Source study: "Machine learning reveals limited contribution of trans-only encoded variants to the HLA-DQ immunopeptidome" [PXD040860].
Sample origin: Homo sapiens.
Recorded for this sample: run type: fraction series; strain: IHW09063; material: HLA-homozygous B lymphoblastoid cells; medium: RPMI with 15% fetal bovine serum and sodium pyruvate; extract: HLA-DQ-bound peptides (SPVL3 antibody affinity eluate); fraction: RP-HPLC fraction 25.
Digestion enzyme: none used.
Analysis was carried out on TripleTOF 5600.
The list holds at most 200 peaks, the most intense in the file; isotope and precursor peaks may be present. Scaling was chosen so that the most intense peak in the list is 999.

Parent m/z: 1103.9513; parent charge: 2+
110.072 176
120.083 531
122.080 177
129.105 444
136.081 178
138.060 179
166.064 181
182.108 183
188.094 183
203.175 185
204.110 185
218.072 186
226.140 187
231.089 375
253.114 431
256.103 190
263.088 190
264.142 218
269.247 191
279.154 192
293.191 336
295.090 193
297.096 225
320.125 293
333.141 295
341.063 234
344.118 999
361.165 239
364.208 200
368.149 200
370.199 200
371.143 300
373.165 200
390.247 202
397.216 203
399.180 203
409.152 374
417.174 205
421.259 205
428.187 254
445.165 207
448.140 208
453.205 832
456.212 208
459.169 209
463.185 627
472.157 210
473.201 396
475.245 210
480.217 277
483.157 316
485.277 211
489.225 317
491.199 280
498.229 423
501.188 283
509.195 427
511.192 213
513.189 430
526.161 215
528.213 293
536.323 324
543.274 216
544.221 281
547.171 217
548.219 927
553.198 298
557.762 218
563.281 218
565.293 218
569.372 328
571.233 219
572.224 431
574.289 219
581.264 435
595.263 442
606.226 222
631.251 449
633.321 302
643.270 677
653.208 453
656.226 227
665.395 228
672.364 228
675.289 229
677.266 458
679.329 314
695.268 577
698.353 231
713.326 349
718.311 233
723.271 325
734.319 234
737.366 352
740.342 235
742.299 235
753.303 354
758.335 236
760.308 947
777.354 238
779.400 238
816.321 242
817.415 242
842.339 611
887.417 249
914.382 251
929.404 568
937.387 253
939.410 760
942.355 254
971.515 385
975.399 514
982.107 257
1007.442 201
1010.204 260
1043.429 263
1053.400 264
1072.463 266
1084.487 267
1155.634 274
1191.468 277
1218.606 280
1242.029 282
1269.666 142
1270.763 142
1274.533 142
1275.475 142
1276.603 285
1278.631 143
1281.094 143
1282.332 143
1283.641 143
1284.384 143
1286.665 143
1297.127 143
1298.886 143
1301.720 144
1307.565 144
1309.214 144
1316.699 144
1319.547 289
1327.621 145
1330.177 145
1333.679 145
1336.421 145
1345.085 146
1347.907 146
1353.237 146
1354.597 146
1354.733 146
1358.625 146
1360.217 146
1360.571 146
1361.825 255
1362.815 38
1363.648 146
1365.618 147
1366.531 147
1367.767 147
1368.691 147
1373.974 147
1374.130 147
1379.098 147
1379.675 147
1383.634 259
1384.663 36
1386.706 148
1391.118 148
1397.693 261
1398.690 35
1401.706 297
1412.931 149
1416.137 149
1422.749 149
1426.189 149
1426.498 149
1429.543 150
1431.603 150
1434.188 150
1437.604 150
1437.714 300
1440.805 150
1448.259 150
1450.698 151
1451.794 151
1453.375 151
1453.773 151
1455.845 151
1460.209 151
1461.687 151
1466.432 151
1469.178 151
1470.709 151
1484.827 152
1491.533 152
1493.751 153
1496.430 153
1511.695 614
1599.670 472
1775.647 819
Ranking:
1) [Acetyl]-ADDFGFFSSSESGAPEAAEED [90%]
PTMs: acetylation on the N-terminus
Calculated mass: 2205.8498 Da
Precursor error: +17.3 ppm
Explained intensity: 18%
Bond coverage: 12 of 20
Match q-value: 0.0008
Protein's organism: Homo sapiens
Measured neutral mass: 2205.888 Da
Annotation: 263.09 (y2+) | 463.19 (y4+) | 760.31 (y7+) | 975.40 (y10+) | 1191.47 (y12+) | 344.12 (b3+) | 491.20 (b4+) | 548.22 (b5+) | 695.27 (b6+) | 842.34 (b7+) | 929.40 (b8+) | 1319.55 (b12+) | 445.17 (y4-H2O+) | 742.30 (y7-H2O+) | 677.27 (b6-H2O+) | 1429.54 (b14-H2O+) | 320.13 (internal DFG) | 498.23 (internal PEAAE) | 120.08 (imm. F)